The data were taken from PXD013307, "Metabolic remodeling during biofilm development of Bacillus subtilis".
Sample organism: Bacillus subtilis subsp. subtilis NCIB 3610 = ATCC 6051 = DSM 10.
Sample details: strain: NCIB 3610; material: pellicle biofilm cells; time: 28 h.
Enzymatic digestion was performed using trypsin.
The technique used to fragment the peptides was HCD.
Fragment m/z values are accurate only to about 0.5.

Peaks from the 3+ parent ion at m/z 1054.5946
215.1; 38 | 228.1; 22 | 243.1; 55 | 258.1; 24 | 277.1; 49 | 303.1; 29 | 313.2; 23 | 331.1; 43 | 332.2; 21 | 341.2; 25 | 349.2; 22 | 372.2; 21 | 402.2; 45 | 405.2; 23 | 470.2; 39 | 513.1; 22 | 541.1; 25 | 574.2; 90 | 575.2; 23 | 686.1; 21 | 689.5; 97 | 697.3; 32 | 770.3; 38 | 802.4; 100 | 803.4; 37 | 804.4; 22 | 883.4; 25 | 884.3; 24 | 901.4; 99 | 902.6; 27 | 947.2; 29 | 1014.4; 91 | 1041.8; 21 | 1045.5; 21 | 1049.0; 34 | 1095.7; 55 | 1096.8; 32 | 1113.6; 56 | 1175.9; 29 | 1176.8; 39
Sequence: KVIEAGVLDGVSAIFGMHNKPDLPVGTIGVK (0.50); KVLEAGVLNGVSAIFGMHNKPDLPVGTIGVK picked at isotope +1 (0.40)
Different peptides fit this precursor.
Identified fragments (top candidate):
228.1 b2
303.1 y3
313.2 a3
341.2 b3
349.2 b7++
470.2 b4
541.1 b5 or b11++
574.2 y6
575.2 y6 13C
697.3 b7
770.3 y8
883.4 y9
1095.7 y11
1096.8 y11 13C
1176.8 y23++